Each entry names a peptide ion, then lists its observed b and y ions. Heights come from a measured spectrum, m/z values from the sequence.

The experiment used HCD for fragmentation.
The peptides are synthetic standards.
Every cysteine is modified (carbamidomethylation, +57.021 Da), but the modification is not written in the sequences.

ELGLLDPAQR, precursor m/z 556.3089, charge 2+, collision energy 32
- 175.12, 15.0 (y1)
- 243.13, 10.0 (b2)
- 300.16, 11.5 (b3)
- 413.24, 4.2 (b4)
- 471.27, 100.0 (y4)
- 586.29, 26.0 (y5)
- 699.38, 34.1 (y6)
- 812.46, 4.3 (y7)
- 869.48, 33.7 (y8)

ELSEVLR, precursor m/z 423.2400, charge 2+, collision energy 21
- 175.12, 20.4 (y1)
- 243.13, 13.6 (b2)
- 258.66, 0.8 (y4²⁺)
- 288.20, 52.8 (y2)
- 302.18, 44.0 (y5²⁺)
- 330.17, 0.9 (b3)
- 358.72, 3.4 (y6²⁺)
- 387.27, 64.2 (y3)
- 459.21, 0.5 (b4)
- 516.31, 27.8 (y4)
- 558.28, 0.3 (b5)
- 603.35, 100.0 (y5)
- 716.43, 2.3 (y6)

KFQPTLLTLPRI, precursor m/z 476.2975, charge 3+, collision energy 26
- 132.10, 0.5 (y1)
- 193.13, 3.6 (y3²⁺)
- 202.62, 0.1 (b3²⁺)
- 249.67, 3.7 (y4²⁺)
- 276.17, 1.7 (b2)
- 288.20, 0.7 (y2)
- 300.20, 2.4 (y5²⁺)
- 301.67, 11.8 (b5²⁺)
- 356.74, 4.9 (y6²⁺)
- 358.21, 1.4 (b6²⁺)
- 385.26, 96.6 (y3)
- 404.23, 12.5 (b3)
- 413.28, 0.1 (y7²⁺)
- 414.75, 2.1 (b7²⁺)
- 465.28, 7.4 (b8²⁺)
- 498.34, 31.5 (y4)
- 501.28, 1.3 (b4)
- 512.33, 2.4 (y9²⁺)
- 599.39, 100.0 (y5)
- 602.33, 17.2 (b5)
- 648.40, 0.3 (b11²⁺)
- 712.47, 20.7 (y6)
- 715.41, 53.3 (b6)
- 825.56, 5.2 (y7)
- 828.50, 9.3 (b7)
- 926.60, 0.3 (y8)
- 929.55, 5.7 (b8)
- 1042.63, 0.2 (b9)

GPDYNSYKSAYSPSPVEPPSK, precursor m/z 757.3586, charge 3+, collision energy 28
- 147.11, 2.6 (y1)
- 155.08, 7.7 (b2)
- 270.11, 27.1 (b3)
- 331.20, 6.9 (y3)
- 377.21, 67.7 (y7²⁺)
- 420.73, 12.8 (y8²⁺)
- 428.25, 100.0 (y4)
- 433.17, 7.1 (b4)
- 469.25, 56.8 (y9²⁺)
- 512.77, 17.8 (y10²⁺)
- 547.21, 5.3 (b5)
- 557.29, 15.7 (y5)
- 656.36, 7.4 (y6)
- 667.29, 7.9 (b12²⁺)
- 737.38, 4.5 (y14²⁺)
- 753.41, 89.7 (y7)
- 759.33, 7.6 (b14²⁺)
- 797.31, 5.0 (b7)
- 840.45, 30.9 (y8)
- 862.43, 4.3 (y16²⁺)
- 919.45, 18.1 (y17²⁺)
- 925.41, 4.6 (b8)
- 937.50, 73.0 (y9)
- 1000.98, 4.8 (y18²⁺)
- 1012.44, 4.0 (b9)
- 1024.53, 24.8 (y10)
- 1058.50, 8.8 (y19²⁺)
- 1083.47, 14.2 (b10)
- 1187.59, 6.6 (y11)
- 1246.54, 15.5 (b11)
- 1333.57, 26.9 (b12)
- 1345.66, 4.2 (y13)

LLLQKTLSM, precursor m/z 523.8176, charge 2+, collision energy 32
- 150.06, 52.3 (y1)
- 227.18, 100.0 (b2)
- 237.09, 46.7 (y2)
- 340.26, 7.4 (b3)
- 410.73, 18.0 (y7²⁺)
- 579.32, 66.4 (y5)
- 697.46, 17.4 (b6)
- 707.38, 51.5 (y6)
- 810.54, 5.0 (b7)
- 820.46, 91.0 (y7)
- 897.58, 6.1 (b8)
- 933.54, 12.0 (y8)

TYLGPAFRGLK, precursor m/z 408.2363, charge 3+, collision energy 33
- 147.11, 14.4 (y1)
- 159.11, 0.4 (y3²⁺)
- 260.20, 1.6 (y2)
- 265.12, 20.1 (b2)
- 310.70, 0.4 (y5²⁺)
- 317.22, 2.4 (y3)
- 346.22, 1.5 (y6²⁺)
- 378.20, 1.0 (b3)
- 394.74, 96.0 (y7²⁺)
- 423.25, 100.0 (y8²⁺)
- 473.32, 3.0 (y4)
- 479.80, 35.6 (y9²⁺)
- 561.33, 3.1 (y10²⁺)
- 620.39, 17.2 (y5)
- 691.42, 27.5 (y6)
- 788.48, 13.5 (y7)
- 845.50, 29.6 (y8)
- 958.58, 1.0 (y9)